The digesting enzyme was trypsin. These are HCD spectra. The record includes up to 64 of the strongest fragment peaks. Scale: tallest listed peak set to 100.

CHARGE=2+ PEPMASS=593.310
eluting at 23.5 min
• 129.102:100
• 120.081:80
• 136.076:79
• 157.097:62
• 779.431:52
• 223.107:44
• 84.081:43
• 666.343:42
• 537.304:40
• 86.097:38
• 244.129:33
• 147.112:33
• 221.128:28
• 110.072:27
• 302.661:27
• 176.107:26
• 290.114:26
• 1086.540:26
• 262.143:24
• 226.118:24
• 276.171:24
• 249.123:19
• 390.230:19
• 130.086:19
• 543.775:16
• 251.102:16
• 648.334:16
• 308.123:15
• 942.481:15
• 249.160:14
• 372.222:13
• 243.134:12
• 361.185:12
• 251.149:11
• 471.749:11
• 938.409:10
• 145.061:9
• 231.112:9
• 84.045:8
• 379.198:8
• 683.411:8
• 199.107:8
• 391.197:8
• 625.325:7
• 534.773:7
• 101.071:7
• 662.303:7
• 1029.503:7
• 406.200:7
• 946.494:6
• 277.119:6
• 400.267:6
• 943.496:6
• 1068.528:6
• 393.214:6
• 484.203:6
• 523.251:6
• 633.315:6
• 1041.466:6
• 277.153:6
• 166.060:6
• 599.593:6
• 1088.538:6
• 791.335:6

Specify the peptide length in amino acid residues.
Length: 10 residues.

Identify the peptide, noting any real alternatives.
VGSYLEFKDK
Confidence: high

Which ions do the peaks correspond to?
84.05 → Imm-E-H2O
84.08 → Imm-K-NH3
86.10 → Imm-L/I
120.08 → Imm-F
129.10 → a2
130.09 → y1-NH3
136.08 → Imm-Y
145.06 → int GS
147.11 → y1
157.10 → b2
223.11 → int SY-CO
226.12 → b3-H2O
243.13 → int LE
244.13 → b3
249.12 → int EF-CO
249.16 → int YL-CO
251.10 → int SY
262.14 → y2
276.17 → int FK
277.12 → int EF
277.15 → int YL
290.11 → int GSY-H2O
308.12 → int GSY
372.22 → y3-H2O
390.23 → y3
391.20 → int FKD
406.20 → int YLE
471.75 → y7(2+)
534.77 → y9-H2O(2+)
537.30 → y4
543.78 → y9(2+)
648.33 → y5-H2O
666.34 → y5
779.43 → y6
942.48 → y7
1068.53 → y9-H2O
1086.54 → y9

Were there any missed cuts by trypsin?
1, located after K8.

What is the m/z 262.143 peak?
m/z 262.143 = y2; the last 2 residues (DK), charge 1+.